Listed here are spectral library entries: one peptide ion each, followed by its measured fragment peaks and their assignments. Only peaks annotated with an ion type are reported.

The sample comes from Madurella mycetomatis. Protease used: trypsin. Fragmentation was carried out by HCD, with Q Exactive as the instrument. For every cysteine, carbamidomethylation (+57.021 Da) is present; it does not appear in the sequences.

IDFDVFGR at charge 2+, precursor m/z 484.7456
158.092	138	y1-NH3
175.119	374	y1
201.123	391	a2
205.097	90	int. FG
215.114	122	y2-NH3
229.118	214	b2
232.140	120	y2
235.107	203	int. DF-CO
263.103	339	int. DF
362.180	398	y3-NH3
378.128	320	int. DFD
379.207	309	y3
478.277	999	y4
576.274	115	y5-NH3
593.304	396	y5
740.368	722	y6
855.399	571	y7
ID confidence: 99%

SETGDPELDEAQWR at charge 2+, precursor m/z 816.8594
159.077	76	int. TG
159.091	60	imm. W
175.119	183	y1
189.087	292	a2
199.107	147	int. PE-CO
217.082	277	b2
227.102	195	int. PE
274.103	247	int. TGD
318.128	48	b3
340.188	55	int. PEL
361.198	62	y2
444.172	50	int. DEAQ
455.213	96	int. DPEL
472.167	94	b5-H2O
489.254	59	y3
560.294	171	y4
672.313	45	y5-NH3
689.335	438	y5
804.363	366	y6
917.446	338	y7
1046.487	125	y8
1143.543	999	y9
ID confidence: 99%

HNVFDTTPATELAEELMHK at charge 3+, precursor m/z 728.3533
141.102	428	int. PA-CO
169.097	536	int. PA
203.102	241	int. TT
213.086	276	int. TE-H2O
231.097	256	int. TE
252.109	924	b2
252.134	741	int. TPA-H2O
266.161	646	y2-H2O
269.106	349	int. MH
270.145	474	int. TPA
284.171	832	y2
330.130	253	int. AEE
333.167	694	b3-H2O
351.177	627	b3
399.187	554	int. PATE
415.211	596	y3
498.244	330	b4
613.274	746	b5
696.310	457	b6-H2O
786.386	404	y6
797.353	696	b7-H2O
815.365	949	b7
857.417	999	y7
983.456	268	b9
ID confidence: 99%